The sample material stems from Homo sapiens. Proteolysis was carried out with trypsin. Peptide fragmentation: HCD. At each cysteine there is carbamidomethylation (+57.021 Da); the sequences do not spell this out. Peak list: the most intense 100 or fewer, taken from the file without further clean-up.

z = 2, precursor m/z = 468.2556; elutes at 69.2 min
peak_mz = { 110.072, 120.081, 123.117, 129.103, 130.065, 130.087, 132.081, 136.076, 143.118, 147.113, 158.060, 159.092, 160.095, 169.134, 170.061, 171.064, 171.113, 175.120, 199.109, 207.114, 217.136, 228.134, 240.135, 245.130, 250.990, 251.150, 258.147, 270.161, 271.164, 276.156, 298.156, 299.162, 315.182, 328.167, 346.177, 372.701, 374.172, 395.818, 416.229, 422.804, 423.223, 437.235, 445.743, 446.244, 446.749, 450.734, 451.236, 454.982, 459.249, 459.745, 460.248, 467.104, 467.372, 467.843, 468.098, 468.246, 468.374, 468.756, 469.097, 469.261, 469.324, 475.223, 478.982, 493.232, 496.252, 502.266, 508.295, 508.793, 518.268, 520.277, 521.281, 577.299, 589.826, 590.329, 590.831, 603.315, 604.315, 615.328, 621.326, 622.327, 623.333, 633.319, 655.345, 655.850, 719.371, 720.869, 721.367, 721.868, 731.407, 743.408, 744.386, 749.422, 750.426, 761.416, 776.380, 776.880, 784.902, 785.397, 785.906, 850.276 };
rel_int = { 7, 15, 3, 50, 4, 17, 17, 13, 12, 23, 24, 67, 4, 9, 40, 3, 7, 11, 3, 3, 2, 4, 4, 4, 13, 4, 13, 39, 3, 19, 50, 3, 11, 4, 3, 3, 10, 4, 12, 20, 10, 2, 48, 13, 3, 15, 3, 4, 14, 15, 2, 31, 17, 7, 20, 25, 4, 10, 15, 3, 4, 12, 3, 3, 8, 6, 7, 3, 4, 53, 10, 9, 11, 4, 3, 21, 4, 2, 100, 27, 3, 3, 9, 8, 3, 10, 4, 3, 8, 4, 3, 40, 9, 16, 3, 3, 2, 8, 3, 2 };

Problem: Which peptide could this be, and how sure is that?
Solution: WKTPFEK - secure

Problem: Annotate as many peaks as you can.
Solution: 621.326 = y5, 159.092 = imm W, 520.277 = y4, 298.156 = b2-NH3, 129.103 = y1-H2O, 749.422 = y6, 622.327 = y5 M+1, 147.113 = y1, 603.315 = y5-H2O, 276.156 = y2, 130.087 = y1-NH3, 459.745 = precursor-NH3^2+, 120.081 = imm F, 459.249 = precursor-H2O^2+, 258.147 = y2-H2O, 475.223 = internal TPFE, 416.229 = b3, 315.182 = b2, 374.172 = internal PFE, 521.281 = y4 M+1, 423.223 = y3, 750.426 = y6 M+1, 731.407 = y6-H2O, 496.252 = b4-NH3, 171.113 = internal TP-CO, 502.266 = y4-H2O, 160.095 = imm W M+1, 245.130 = internal PF, 604.315 = y5-H2O M+1, 328.167 = internal TPF-H2O, 623.333 = y5 M+2, 299.162 = b2-NH3 M+1, 199.109 = internal TP, 346.177 = internal TPF, 460.248 = precursor-NH3^2+ M+1, 217.136 = internal PF-CO

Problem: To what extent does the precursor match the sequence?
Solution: Calculated m/z: 468.2529; error: +5.8 ppm.

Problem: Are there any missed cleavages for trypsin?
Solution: 1 left uncut: after K2.

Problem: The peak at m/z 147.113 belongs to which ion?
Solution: The peak at m/z 147.113 comes from y1, that is, the last residue (K), charge 1+.